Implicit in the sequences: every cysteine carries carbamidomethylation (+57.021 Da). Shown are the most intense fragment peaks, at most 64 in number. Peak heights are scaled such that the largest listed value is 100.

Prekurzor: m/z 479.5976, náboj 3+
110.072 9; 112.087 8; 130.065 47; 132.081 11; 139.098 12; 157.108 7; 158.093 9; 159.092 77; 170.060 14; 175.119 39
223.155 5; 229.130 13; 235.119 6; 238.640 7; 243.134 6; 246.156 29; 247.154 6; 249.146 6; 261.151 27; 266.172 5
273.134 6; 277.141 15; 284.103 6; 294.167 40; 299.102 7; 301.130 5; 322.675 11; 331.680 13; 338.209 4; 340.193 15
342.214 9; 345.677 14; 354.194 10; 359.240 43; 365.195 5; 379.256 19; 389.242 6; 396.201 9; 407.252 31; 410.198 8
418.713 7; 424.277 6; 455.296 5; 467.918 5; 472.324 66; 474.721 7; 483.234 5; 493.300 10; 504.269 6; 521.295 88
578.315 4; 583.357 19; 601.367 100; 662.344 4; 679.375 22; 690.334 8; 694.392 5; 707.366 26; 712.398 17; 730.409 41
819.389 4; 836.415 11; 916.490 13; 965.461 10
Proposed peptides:
1. RHINWEELLAR [very strong, 99%]
PTMs: none; Elemental formula: C64H101N21O17; Calculated monoisotopic mass: 1435.7684 Da; Mass error: +1.8 ppm; Intensity explained: 77%; Protein: Ribosomal protein S6 kinase beta-1 (RPS6KB1, P23443); Position in protein: 353-363; Taxon: Homo sapiens; Precursor neutral mass: 1435.771 Da
Peak identities:
y1 +R 175.12
y2 +A 246.16
y3 +L 359.24
y4 +L 472.32
y5 +E 601.37
y6 +E 730.41
y7 +W 916.49
b2 +RH 294.17
b3 +I 407.25
b4 +N 521.30
b4++ 261.15
b5++ +W 354.19
b6 +E 836.42
b6++ 418.71
b7 +E 965.46
b7++ 483.23
y1-H2O 157.11
y1-NH3 158.09
y2-NH3 229.13
y3-NH3 342.21
y4-NH3 455.30
y5-H2O 583.36
y6-H2O 712.40
b2-NH3 277.14
b3-H2O 389.24
b4-NH3 504.27
b5-NH3++ 345.68
b6-NH3 819.39
b6-NH3++ 410.20
b7-NH3++ 474.72
a2 266.17
a3 379.26
a4 493.30
internal-EL 243.13
internal-NW-CO 273.13
internal-NW 301.13
internal-HIN 365.20
H immonium 110.07
R-NH3 immonium 112.09
W immonium 159.09

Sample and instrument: Taxon: Homo sapiens. For these spectra the fragmentation method was HCD.